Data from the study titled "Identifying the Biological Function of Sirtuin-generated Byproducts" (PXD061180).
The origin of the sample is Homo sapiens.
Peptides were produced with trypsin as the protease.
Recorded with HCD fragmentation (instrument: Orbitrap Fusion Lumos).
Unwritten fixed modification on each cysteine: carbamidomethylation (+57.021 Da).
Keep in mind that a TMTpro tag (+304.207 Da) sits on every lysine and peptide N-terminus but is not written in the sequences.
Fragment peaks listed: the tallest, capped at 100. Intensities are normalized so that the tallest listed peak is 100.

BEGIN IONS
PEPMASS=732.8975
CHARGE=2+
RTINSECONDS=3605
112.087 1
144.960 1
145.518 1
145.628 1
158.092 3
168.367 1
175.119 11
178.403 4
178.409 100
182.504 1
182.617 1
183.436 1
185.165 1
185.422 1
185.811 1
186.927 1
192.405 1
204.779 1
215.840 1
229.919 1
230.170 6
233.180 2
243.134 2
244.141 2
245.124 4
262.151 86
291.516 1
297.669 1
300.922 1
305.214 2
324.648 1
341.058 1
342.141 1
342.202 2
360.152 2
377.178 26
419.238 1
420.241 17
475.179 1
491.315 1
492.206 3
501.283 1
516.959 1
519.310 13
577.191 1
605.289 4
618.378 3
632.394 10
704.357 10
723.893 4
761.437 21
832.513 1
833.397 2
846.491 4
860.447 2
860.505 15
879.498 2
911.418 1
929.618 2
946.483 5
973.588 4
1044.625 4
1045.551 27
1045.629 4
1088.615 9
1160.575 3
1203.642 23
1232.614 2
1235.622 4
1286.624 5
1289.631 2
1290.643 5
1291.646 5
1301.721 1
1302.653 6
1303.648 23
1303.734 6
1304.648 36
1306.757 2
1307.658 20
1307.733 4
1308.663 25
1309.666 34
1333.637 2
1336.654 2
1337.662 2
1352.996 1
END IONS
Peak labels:
m/z 112.087: R-NH3 immonium
m/z 158.092: y1-NH3
m/z 175.119: y1
m/z 243.134: int LE
m/z 244.141: y2-H2O
m/z 245.124: y2-NH3
m/z 262.151: y2
m/z 305.214: tag ion
m/z 342.202: int VLE
m/z 360.152: y3-NH3
m/z 377.178: y3
m/z 420.241: b1
m/z 475.179: y4-NH3
m/z 491.315: a2
m/z 492.206: y4
m/z 519.310: b2
m/z 605.289: y5
m/z 632.394: b3
m/z 704.357: y6
m/z 723.893: precursor-H2O(2+)
m/z 761.437: b4
m/z 832.513: a5
m/z 833.397: y7
m/z 860.505: b5
m/z 946.483: y8
m/z 973.588: b6
m/z 1045.551: y9
m/z 1088.615: b7
m/z 1203.642: b8
ID: DVLEVLDDSR
Reliability: 99%
Other possibilities: none in contention
Theoretical neutral mass: 1463.7792 Da | Mass error: +0.8 ppm | Bonds covered: 9 of 9 | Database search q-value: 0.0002 | Source protein: Epidermal growth factor receptor kinase substrate 8-like protein 1 (EPS8L1, Q8TE68) | Organism: Homo sapiens